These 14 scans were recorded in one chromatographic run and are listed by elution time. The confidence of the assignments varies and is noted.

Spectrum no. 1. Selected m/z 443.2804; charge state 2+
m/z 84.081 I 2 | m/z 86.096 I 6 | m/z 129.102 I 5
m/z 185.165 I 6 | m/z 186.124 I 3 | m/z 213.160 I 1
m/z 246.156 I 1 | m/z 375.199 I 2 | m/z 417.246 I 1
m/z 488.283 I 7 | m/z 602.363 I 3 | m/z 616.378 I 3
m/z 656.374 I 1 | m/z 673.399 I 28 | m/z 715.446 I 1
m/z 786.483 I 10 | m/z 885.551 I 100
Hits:
- VLGKIERA (almost certain)
Cleavages seen: 6 of 7 | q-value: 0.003
Fragment matches: 885.551 -> precursor; 673.399 -> y6; 786.483 -> y7; 488.283 -> y4; 86.096 -> imm L/I; 185.165 -> a2; 616.378 -> y5; 84.081 -> imm K-NH3; 375.199 -> y3; 656.374 -> y6-NH3; 213.160 -> b2; 246.156 -> y2

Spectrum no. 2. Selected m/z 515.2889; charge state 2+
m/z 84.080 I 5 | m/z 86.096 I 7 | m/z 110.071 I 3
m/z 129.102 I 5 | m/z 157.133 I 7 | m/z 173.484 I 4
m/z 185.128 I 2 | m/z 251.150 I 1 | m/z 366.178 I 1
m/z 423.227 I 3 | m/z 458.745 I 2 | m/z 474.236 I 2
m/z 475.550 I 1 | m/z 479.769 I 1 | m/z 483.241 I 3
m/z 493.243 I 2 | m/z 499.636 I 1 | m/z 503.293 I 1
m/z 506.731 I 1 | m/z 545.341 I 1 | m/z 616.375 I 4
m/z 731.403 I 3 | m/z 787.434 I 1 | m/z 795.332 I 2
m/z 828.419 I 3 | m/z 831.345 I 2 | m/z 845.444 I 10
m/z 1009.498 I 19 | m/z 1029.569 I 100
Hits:
- ALNDAKREL (almost certain)
Cleavages seen: 5 of 8 | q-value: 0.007
Fragment matches: 1029.569 -> precursor; 845.444 -> y7; 157.133 -> a2; 86.096 -> imm L/I; 84.080 -> imm K-NH3; 616.375 -> y5; 828.419 -> y7-NH3; 731.403 -> y6; 423.227 -> y7^2; 185.128 -> b2; 545.341 -> y4; 479.769 -> y8^2

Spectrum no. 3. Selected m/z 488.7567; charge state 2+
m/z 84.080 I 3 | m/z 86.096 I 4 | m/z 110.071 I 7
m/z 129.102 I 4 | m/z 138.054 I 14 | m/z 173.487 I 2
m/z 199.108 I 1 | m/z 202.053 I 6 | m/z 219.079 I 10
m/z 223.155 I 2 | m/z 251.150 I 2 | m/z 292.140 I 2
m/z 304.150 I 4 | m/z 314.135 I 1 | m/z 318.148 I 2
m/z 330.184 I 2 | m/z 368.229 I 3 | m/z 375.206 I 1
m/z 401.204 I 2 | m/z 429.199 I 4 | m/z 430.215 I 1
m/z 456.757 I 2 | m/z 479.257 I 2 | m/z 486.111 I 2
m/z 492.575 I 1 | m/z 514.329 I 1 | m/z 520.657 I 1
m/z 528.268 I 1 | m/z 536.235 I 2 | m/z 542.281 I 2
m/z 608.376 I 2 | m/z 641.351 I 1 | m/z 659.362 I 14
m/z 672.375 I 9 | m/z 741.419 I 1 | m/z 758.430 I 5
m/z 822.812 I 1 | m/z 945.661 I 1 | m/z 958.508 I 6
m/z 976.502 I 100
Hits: unidentified

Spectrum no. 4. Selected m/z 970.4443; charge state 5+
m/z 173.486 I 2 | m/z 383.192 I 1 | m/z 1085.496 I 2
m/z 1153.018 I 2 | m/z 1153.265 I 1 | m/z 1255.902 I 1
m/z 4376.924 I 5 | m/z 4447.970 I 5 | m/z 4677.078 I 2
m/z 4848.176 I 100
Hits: unidentified

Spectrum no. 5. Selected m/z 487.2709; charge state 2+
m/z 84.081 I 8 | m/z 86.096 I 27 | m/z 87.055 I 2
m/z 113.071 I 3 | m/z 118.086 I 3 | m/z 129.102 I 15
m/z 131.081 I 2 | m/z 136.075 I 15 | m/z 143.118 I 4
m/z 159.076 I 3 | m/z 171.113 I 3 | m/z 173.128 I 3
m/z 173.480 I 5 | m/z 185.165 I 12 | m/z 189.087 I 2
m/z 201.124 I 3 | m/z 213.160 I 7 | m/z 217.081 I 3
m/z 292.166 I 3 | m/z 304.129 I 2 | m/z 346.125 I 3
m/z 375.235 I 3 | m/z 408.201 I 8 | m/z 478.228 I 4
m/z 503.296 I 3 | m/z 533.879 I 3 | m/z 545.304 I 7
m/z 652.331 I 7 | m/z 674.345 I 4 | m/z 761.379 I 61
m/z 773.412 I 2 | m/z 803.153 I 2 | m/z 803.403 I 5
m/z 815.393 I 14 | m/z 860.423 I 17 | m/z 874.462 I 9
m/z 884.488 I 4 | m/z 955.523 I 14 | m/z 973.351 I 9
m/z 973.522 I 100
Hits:
- VLSELGREA (about even)
- VLSEEAVRA (about even)
More than one peptide fits the precursor and some of the fragments.
Fragment matches, assuming the first: 761.379 -> y7; 86.096 -> imm L/I; 185.165 -> a2; 874.462 -> y8; 213.160 -> b2; 545.304 -> y5; 884.488 -> b8; 674.345 -> y6

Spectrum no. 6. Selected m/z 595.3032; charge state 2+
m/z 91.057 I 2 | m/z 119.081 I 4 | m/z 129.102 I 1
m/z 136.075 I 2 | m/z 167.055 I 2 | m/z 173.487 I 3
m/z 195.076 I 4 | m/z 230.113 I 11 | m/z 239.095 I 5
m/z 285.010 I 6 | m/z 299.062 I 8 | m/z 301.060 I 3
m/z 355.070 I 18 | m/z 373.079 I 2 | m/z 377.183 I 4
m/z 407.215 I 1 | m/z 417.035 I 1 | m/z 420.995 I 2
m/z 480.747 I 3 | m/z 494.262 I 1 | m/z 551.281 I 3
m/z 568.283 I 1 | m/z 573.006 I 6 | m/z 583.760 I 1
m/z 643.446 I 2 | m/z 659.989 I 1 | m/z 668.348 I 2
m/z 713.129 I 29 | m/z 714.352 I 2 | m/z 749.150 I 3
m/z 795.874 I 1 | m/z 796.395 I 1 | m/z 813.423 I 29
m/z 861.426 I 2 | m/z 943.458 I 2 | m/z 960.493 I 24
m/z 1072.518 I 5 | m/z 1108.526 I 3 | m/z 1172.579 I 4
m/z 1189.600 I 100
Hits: no confident match

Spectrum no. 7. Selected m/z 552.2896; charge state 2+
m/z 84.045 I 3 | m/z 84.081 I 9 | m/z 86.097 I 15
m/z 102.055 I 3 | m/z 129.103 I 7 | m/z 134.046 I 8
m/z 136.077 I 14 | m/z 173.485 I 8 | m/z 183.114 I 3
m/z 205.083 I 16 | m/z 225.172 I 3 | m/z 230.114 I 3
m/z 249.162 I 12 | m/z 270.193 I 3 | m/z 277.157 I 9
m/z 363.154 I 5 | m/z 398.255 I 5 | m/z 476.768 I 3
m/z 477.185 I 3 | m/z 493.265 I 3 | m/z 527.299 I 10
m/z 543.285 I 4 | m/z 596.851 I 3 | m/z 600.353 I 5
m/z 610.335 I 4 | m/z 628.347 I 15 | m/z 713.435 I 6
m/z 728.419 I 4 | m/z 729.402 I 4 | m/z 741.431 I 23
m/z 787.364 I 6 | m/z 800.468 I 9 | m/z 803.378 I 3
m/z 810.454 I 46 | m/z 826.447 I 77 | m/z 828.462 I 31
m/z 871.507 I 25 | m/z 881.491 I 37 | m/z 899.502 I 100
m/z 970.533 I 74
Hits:
- RLQETLSAAD (almost certain)
Cleavages seen: 8 of 9 | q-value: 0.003
Fragment matches: 899.502 -> b8; 970.533 -> b9; 810.454 -> b7-H2O; 881.491 -> b8-H2O; 828.462 -> b7; 871.507 -> a8; 741.431 -> b6; 205.083 -> y2; 86.097 -> imm L/I; 628.347 -> b5; 527.299 -> b4; 800.468 -> a7; 134.046 -> y1; 713.435 -> a6; 600.353 -> a5; 363.154 -> y4; 398.255 -> b3; 610.335 -> b5-H2O; 543.285 -> precursor-H2O^2; 84.045 -> imm E-H2O; 270.193 -> b2; 476.768 -> b9-H2O^2; 230.114 -> internal SAA; 102.055 -> imm E

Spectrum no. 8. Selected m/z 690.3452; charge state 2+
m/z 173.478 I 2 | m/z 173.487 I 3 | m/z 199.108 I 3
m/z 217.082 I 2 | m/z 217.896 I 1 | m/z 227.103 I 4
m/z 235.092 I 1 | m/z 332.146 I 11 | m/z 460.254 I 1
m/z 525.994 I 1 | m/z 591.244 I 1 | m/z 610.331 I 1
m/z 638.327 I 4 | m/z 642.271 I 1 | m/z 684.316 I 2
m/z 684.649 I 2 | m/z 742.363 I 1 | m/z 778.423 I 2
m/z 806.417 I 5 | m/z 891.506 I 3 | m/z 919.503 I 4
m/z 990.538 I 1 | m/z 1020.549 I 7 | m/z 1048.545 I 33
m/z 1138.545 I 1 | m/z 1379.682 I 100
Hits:
- SPRAPEPALEPES (highly likely)
Cleavages seen: 5 of 12 | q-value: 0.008
Fragment matches: 1379.682 -> precursor; 1048.545 -> b10; 332.146 -> y3; 1020.549 -> a10; 806.417 -> b8; 638.327 -> b6; 919.503 -> b9; 891.506 -> a9; 217.082 -> y2-H2O; 778.423 -> a8; 460.254 -> b9^2; 610.331 -> a6; 742.363 -> y7; 235.092 -> y2

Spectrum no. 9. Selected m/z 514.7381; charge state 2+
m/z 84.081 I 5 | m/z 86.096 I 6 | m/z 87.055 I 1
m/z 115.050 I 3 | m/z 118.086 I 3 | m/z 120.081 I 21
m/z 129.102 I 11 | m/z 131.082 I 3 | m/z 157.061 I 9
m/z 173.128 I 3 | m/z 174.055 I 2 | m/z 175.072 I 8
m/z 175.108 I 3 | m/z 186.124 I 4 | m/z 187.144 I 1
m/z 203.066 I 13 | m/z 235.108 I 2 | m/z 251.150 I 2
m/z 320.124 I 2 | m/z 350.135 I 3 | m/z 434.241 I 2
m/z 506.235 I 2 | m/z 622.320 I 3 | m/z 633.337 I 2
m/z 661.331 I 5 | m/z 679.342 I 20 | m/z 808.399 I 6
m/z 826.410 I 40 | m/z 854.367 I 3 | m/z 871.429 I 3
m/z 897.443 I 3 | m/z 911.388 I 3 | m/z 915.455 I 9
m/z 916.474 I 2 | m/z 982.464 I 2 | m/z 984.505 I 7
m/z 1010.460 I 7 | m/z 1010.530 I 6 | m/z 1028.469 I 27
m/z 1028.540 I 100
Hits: unidentified

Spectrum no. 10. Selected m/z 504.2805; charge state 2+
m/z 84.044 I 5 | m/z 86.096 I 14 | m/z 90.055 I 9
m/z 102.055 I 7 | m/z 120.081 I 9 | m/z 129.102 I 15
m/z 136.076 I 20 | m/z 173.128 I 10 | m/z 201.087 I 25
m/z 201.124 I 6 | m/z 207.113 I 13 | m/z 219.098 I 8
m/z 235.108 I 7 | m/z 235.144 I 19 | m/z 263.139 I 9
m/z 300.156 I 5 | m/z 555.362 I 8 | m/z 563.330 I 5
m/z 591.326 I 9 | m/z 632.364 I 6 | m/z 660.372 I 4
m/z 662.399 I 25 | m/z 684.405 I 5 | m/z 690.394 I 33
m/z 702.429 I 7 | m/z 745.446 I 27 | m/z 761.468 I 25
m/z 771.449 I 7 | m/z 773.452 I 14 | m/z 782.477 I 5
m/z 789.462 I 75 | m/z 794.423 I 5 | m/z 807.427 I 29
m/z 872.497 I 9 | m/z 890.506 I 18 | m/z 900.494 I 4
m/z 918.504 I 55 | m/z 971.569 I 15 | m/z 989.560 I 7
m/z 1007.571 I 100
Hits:
- SFLRSVVEA (highly likely)
Cleavages seen: 6 of 8 | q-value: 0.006
Fragment matches: 789.462 -> b7; 918.504 -> b8; 690.394 -> b6; 201.087 -> y2-H2O; 761.468 -> a7; 662.399 -> a6; 890.506 -> a8; 773.452 -> y7; 86.096 -> imm L/I; 207.113 -> a2; 120.081 -> imm F; 591.326 -> b5; 90.055 -> y1; 219.098 -> y2; 102.055 -> imm E; 235.108 -> b2; 771.449 -> b7-H2O; 563.330 -> a5; 84.044 -> imm E-H2O; 300.156 -> y3-H2O; 660.372 -> y6; 900.494 -> b8-H2O

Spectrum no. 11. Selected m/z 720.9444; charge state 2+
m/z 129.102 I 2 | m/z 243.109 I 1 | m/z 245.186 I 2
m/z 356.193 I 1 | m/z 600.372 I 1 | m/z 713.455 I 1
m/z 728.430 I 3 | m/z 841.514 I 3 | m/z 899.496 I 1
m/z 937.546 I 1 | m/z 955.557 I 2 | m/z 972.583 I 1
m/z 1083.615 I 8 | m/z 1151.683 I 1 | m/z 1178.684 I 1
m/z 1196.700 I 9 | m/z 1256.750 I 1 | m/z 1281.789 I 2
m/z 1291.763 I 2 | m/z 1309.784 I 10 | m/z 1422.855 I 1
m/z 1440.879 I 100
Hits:
- KIISASIGNAQLLL (more likely than not)
- ALKQSSILNQLLL (less likely)
More than one peptide fits the precursor and some of the fragments.
Fragment matches, assuming the first: 1440.879 -> precursor; 1309.784 -> b13; 1196.700 -> b12; 1083.615 -> b11; 728.430 -> y7; 841.514 -> y8; 245.186 -> y2; 955.557 -> b10; 1291.763 -> b13-H2O; 1281.789 -> a13; 356.193 -> internal IGNA; 713.455 -> b7; 937.546 -> b10-H2O; 1178.684 -> b12-H2O; 243.109 -> internal GNA; 600.372 -> b6

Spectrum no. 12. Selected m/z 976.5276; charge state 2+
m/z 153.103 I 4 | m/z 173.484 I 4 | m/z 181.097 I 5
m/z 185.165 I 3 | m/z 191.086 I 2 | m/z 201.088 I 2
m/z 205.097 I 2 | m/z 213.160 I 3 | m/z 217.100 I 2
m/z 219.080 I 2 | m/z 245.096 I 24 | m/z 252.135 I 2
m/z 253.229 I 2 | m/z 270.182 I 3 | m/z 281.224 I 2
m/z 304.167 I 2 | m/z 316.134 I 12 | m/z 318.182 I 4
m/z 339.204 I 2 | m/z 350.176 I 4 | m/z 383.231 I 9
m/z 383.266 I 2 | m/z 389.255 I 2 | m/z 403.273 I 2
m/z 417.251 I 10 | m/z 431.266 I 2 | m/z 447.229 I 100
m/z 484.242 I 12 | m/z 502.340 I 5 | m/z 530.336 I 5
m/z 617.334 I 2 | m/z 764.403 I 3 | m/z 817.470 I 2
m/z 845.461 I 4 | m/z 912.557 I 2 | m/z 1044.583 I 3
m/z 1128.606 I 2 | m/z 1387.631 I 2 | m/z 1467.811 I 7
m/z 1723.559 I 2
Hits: no reliable match

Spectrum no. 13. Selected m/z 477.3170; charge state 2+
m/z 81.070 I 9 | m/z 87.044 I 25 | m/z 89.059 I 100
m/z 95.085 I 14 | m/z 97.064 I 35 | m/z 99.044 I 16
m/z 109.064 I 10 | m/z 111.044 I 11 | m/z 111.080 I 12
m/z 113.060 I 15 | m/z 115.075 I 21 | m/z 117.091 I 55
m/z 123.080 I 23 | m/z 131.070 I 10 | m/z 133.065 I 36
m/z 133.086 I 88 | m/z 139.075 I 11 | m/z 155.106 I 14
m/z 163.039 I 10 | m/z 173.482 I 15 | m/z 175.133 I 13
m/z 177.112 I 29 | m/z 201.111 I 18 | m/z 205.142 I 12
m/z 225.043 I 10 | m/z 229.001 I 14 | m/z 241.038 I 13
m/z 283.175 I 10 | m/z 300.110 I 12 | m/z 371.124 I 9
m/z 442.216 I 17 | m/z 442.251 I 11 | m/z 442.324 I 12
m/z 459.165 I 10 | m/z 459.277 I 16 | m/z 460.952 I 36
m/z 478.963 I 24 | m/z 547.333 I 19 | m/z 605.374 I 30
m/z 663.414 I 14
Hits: unassigned

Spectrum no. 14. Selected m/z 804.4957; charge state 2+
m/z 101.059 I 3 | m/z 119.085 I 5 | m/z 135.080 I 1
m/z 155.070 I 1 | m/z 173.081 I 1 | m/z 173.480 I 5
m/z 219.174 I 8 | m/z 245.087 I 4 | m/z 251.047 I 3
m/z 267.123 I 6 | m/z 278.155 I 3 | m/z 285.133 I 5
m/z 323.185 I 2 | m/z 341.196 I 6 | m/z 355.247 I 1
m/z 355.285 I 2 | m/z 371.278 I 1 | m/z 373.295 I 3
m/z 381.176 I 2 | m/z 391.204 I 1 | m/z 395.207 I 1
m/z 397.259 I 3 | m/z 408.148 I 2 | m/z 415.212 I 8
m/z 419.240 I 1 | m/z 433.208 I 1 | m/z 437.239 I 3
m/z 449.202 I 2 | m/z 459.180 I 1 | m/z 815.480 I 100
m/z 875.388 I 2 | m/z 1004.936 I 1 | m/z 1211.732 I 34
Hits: not identified

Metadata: Derived from Homo sapiens. Conditions of this sample: run type: fraction series; strain: SK-N-MC expressing HLA-A*02:01; material: cells; health: Ewing sarcoma; treatment: untreated; extract: HLA class I peptides (bb7.2 immunoprecipitation); fraction: 2. The peptides were analyzed without enzymatic digestion. Source instrument: Orbitrap Fusion.